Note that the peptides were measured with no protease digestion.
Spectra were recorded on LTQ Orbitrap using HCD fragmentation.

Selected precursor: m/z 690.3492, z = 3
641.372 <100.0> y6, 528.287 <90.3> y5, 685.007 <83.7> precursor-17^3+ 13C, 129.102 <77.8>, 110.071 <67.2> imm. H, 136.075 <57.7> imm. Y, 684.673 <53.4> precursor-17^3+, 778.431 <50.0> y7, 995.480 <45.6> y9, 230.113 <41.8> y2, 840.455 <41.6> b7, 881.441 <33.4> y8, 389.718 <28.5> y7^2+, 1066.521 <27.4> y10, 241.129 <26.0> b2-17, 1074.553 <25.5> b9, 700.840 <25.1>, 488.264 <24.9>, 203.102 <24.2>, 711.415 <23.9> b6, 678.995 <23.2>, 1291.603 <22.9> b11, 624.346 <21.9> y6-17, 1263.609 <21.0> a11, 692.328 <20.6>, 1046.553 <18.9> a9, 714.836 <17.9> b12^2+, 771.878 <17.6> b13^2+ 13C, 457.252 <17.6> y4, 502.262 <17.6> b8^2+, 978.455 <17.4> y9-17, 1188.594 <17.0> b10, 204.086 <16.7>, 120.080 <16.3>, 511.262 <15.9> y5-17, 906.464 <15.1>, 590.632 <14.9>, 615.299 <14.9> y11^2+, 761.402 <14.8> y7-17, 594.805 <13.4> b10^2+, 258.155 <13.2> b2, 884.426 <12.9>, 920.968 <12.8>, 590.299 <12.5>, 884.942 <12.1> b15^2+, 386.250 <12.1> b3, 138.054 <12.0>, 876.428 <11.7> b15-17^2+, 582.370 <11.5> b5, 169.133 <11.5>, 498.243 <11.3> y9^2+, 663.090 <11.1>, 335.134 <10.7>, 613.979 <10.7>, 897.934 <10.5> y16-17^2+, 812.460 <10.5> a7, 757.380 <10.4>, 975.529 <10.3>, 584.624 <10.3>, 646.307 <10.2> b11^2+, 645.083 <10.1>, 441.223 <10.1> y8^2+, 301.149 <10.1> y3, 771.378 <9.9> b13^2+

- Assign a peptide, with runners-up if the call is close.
  TRKPVEEYANCHLARAPN, almost certain

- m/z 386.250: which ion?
  It is b3 at m/z 386.250: the first 3 residues (TRK), charge 1+.

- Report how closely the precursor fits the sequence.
  Error -0.7 ppm vs. calculated m/z 690.3497.